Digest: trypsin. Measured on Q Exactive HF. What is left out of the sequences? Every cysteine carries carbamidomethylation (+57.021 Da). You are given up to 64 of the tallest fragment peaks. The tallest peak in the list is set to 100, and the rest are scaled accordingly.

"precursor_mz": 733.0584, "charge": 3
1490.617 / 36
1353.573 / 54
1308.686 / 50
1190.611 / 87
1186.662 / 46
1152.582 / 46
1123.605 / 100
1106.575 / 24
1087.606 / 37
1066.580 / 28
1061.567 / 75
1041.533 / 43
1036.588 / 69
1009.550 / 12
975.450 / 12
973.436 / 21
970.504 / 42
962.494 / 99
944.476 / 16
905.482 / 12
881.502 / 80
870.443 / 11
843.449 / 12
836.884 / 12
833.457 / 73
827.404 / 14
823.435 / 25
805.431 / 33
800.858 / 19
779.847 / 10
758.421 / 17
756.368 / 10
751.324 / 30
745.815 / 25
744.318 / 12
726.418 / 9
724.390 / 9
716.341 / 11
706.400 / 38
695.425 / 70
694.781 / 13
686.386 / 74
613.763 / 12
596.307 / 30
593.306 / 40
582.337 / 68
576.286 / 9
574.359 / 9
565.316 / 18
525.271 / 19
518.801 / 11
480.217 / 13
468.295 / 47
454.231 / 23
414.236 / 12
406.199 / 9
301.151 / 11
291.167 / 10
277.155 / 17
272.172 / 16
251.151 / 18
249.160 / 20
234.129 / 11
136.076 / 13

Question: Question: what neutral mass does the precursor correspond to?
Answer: In daltons, 2196.153, from (m/z − 1.00728) × 3.

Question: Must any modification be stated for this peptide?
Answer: None to report.

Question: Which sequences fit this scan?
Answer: TAQLVAAAYGQGGQWLNPVPR (prob. 99%)

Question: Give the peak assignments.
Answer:
ion	m/z
immonium Y	136.076
y2	272.172
b3	301.151
b4	414.236
y4	468.295
y5-NH3	565.316
y5	582.337
y6	695.425
b8	726.418
y7	881.502
y9	1066.580
y10-NH3	1106.575
y10	1123.605
y12	1308.686
Another precursor seems to contribute: LYEVEFPALTER, 2+, precursor 733.88. Ions: b2 277.155, b3 406.199, y6 686.386, y7 833.457, y8 962.494, y9 1061.567, y10 1190.611